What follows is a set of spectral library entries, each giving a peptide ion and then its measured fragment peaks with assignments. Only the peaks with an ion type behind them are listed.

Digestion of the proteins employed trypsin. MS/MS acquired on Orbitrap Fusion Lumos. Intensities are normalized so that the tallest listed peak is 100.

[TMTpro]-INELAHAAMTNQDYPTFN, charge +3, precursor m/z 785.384
110.07(28) immonium H
120.08(60) immonium F
136.08(34) immonium Y
280.13(38) y2
305.21(21) cleaved tag
418.30(41) b1
478.23(68) y4
491.79(45) b6(2+)
527.30(93) b7(2+)
562.82(90) b8(2+)
628.34(45) b9(2+)
661.38(29) b3
669.86(35) b10-H2O(2+)
678.87(24) b10(2+)
735.88(21) b11(2+)
774.47(31) b4
845.50(70) b5
848.92(29) b13-NH3(2+)
857.43(100) b13(2+)
1053.60(19) b7
P(correct): 98%

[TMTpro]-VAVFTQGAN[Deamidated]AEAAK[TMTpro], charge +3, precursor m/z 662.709
120.08(17) immonium F
201.09(8) internal AE
230.11(13) internal TQ
244.09(5) internal GAN[Deamidated]
287.13(7) internal TQG
305.21(9) cleaved tag
315.13(4) internal GAN[Deamidated]A
316.11(4) internal N[Deamidated]AE
372.15(10) internal QGAN[Deamidated]
404.28(21) b1
451.32(63) y1
475.32(36) b2
522.36(76) y2
574.39(100) b3
593.39(69) y3
693.46(5) a4
704.43(7) y4-H2O
706.87(11) y11(2+)
721.46(78) b4
793.47(11) y5
804.49(13) b5-H2O
822.51(29) b5
908.50(9) y6
932.55(5) b6-H2O
950.57(9) b6
1007.58(6) b7
1036.56(6) y8
1078.63(5) b8
P(correct): 99%

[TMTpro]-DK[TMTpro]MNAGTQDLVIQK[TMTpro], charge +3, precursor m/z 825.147
305.21(6) cleaved tag
420.24(9) b1
451.32(28) y1
492.30(4) b3(2+)
549.32(6) b4(2+)
562.35(8) y2-NH3
579.38(28) y2
584.84(9) b5(2+)
613.35(9) b6(2+)
663.87(16) b7(2+)
692.46(38) y3
727.91(7) b8(2+)
776.41(5) b9-H2O(2+)
785.41(100) b9(2+)
791.53(17) y4
819.14(7) parent-H2O(3+)
841.96(45) b10(2+)
891.49(35) b11(2+)
904.62(8) y5
948.04(6) b12(2+)
1019.64(6) y6
1781.97(7) b11
P(correct): 99%

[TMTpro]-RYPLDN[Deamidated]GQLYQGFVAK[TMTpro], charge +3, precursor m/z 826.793
305.21(12) cleaved tag
451.32(52) y1
461.31(10) b1
475.27(51) b5(2+)
522.36(74) y2
532.79(100) b6(2+)
621.42(45) y3
625.33(38) b8(2+)
681.87(22) b9(2+)
763.40(18) b10(2+)
768.50(11) y4
855.94(18) b12(2+)
856.44(27) b12(2+)+i
929.48(17) b13(2+)
949.54(27) b5
1064.57(28) b6
1334.74(9) a9
1362.74(8) b9
1414.80(9) y10
P(correct): 99%